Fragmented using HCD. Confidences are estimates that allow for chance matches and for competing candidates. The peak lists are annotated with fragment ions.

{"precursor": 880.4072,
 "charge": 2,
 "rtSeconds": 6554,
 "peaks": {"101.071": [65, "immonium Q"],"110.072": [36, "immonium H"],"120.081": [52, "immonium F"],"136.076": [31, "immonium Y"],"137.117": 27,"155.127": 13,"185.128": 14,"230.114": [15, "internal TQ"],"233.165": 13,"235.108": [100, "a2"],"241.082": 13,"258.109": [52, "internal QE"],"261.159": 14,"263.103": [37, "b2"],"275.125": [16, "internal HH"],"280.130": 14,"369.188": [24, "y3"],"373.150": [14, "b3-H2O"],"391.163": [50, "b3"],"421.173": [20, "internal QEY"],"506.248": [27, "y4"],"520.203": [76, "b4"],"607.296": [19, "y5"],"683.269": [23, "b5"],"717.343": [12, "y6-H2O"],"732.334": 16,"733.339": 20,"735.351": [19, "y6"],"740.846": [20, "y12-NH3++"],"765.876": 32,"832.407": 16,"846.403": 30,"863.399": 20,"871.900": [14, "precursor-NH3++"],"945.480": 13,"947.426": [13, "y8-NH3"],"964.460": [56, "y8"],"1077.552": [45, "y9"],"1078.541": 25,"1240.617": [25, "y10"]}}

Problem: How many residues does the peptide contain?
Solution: Residues: 14.

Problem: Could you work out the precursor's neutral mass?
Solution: By the relation M = (m/z − 1.00728) × 2, M is 1758.800 Da.

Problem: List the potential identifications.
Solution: DFQEYLTQQTHHVN [almost certain]

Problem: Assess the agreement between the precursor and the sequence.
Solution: Calculation gives m/z 880.4054, hence an error of +2.1 ppm.